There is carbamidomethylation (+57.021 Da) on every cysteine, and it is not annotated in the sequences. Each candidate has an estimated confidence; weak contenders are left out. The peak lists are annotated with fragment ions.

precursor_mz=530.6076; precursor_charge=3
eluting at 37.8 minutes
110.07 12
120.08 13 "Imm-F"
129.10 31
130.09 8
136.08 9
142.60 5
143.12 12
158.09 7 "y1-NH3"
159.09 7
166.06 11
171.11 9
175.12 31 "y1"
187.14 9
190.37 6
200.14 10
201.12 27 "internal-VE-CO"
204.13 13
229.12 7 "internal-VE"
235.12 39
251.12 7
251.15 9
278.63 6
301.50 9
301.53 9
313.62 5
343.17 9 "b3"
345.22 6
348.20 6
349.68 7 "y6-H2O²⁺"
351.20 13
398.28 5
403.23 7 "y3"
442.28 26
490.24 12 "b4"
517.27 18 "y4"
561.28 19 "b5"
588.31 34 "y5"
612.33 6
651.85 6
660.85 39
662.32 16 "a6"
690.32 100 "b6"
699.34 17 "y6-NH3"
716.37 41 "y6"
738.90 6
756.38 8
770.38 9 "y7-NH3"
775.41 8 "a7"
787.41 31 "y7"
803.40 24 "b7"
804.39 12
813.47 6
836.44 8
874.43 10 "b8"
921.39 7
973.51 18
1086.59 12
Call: RADFAEIAQANVER
Match probability: 0.99
Alternative assignments: none close
Modified residues: none | Chemical formula: C67H108N22O23 | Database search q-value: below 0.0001 | From protein: tRNA (adenine(58)-N(1))-methyltransferase TrmI (OGH68_06905, A0ABY6I380) | Organism: Streptomyces peucetius | Measured neutral mass: 1588.801 Da | Residues whose order the peaks leave open: R1-D3, V12-E13

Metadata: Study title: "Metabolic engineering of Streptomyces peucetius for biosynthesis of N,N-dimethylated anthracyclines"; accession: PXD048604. Sample origin: Streptomyces peucetius subsp. caesius. Enzyme used for proteolysis: trypsin. These are HCD spectra acquired on Q Exactive HF.